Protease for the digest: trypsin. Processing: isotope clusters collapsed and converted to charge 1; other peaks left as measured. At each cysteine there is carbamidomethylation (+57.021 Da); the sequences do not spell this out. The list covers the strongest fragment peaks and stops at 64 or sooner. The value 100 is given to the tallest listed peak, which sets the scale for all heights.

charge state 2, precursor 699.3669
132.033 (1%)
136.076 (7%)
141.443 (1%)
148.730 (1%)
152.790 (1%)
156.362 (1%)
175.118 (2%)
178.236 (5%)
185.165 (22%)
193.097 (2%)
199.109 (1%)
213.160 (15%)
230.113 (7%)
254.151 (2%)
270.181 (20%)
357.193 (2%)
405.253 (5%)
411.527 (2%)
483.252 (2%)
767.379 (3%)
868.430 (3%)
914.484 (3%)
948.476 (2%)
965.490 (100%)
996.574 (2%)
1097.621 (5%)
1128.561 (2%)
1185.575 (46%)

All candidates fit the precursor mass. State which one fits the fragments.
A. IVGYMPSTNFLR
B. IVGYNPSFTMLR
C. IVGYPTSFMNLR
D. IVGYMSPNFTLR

The answer is C.

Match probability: 0.99
Interpreted peaks: {"y1 +R": 175.118, "y6": 767.379, "y7 +T": 868.430, "y8 +P": 965.490, "y8^2": 483.252, "y9 +Y": 1128.561, "y10 +G": 1185.575, "b2 +IV": 213.160, "b3 +G": 270.181, "y8-17": 948.476, "a2": 185.165, "int(PT)": 199.109, "imm(Y)": 136.076}